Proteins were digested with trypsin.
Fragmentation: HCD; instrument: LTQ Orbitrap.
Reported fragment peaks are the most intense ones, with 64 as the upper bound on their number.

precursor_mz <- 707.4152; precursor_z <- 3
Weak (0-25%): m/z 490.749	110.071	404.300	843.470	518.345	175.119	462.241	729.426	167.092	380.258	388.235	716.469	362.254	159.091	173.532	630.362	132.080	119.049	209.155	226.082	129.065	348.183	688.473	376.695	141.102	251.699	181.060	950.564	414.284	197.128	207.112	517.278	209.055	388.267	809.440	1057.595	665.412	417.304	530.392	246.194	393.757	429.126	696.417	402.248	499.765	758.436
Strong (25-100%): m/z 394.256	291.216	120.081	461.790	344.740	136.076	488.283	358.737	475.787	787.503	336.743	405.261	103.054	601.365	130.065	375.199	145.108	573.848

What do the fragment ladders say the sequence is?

The precursor is at m/z 707.4152, its charge is 3+, and its neutral mass is 2119.224 Da.

Starting from water plus a proton (19.018), the y series reads from the C-terminus:
y1 175.119: +156.101 = R
y3 375.199: +200.080 = possibly A + E (order not shown)
y4 488.283: +113.084 = L/I
y5 601.365: +113.082 = L/I
y6 729.426: +128.061 = Q
y7 843.470: +114.044 = N
y9 1057.595: +214.125 = possibly L/I + T (order not shown)
What remains between the final y ion and the whole peptide (MH+)? 1062.64 = a stretch of undetermined residues

With a proton (1.007) as the starting point, the b ladder from the N-terminus reads:
b1 417.304: +416.297 = K(+144.10) with the terminal +144.10
b2 530.392: +113.088 = L/I
b3 716.469: +186.077 = W
b4 787.503: +71.034 = A
b5 950.564: +163.061 = Y

Given the precursor mass, the b ion at 950.564 and the y ion at 1057.595 break bonds that are 113.08 apart: L/I

Putting the steps together: (itraq4)-K(itraq4)LWAYL<214.125>NQLL<200.080>R. This is not a full sequence. L stands for leucine or isoleucine, which have the same mass.

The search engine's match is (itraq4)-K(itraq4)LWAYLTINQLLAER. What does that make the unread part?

214.125 Da is TI, whose residues add up to 214.132.
200.080 Da is AE, whose residues add up to 200.080.
The peptide's calculated mass is 2119.240 Da.

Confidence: high, 99%
Peak assignments:
mz,ion
136.076,Y immonium
145.108,intact tag
159.091,W immonium
175.119,y1
209.155,b1(2+)
358.737,b3(2+)
375.199,y3
394.256,b4(2+)
417.304,b1
475.787,b5(2+)
488.283,y4
530.392,b2
573.848,b7-H2O(2+)
601.365,y5
688.473,a3
696.417,b9(2+)
716.469,b3
729.426,y6
787.503,b4
843.470,y7
950.564,b5
1057.595,y9